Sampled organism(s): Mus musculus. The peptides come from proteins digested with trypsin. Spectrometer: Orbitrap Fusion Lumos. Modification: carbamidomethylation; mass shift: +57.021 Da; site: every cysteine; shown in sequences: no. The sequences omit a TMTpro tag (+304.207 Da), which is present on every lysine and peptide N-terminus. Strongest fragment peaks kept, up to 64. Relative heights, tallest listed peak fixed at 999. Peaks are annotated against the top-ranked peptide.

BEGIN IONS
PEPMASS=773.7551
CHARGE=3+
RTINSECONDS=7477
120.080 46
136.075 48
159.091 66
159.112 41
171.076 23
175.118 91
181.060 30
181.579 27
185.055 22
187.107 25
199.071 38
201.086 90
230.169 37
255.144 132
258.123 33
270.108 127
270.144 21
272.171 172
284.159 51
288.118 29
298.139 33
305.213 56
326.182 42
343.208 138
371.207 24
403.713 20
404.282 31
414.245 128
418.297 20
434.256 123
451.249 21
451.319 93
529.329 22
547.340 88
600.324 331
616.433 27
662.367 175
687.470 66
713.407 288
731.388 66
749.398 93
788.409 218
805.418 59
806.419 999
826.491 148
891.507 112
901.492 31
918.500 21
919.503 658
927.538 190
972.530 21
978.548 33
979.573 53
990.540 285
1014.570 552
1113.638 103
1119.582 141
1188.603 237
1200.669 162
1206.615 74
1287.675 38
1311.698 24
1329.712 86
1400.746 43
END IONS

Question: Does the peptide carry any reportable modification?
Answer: None to report.

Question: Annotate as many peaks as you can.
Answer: 159.09 immonium W | 159.11 internal SV-CO | 175.12 y(1)+ | 187.11 internal SV | 201.09 internal AE | 255.14 y(2)-NH3+ | 258.12 internal WA | 270.11 internal AES-H2O | 272.17 y(2)+ | 288.12 internal AES | 305.21 intact tag | 326.18 y(3)-NH3+ | 343.21 y(3)+ | 371.21 internal IWA | 414.25 y(4)+ | 434.26 b(1)+ | 529.33 b(2)-H2O+ | 547.34 b(2)+ | 600.32 y(5)+ | 662.37 b(3)+ | 713.41 y(6)+ | 731.39 b(4)-H2O+ | 749.40 b(4)+ | 788.41 b(5)-H2O+ | 806.42 b(5)+ | 826.49 y(7)+ | 891.51 a(6)+ | 901.49 b(6)-H2O+ | 919.50 b(6)+ | 927.54 y(8)+ | 972.53 b(7)-H2O+ | 990.54 b(7)+ | 1014.57 y(9)+ | 1113.64 y(10)+ | 1119.58 b(8)+ | 1188.60 b(9)-H2O+ | 1200.67 y(11)+ | 1206.62 b(9)+ | 1287.68 b(10)-H2O+ | 1311.70 y(12)-H2O+ | 1329.71 y(12)+ | 1400.75 y(13)+

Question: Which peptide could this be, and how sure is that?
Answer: ELDSGLAESVSTLIWAAPR 99%

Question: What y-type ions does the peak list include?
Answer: y1, y2, y3, y4, y5, y6, y7, y8, y9, y10, y11, y12 and y13.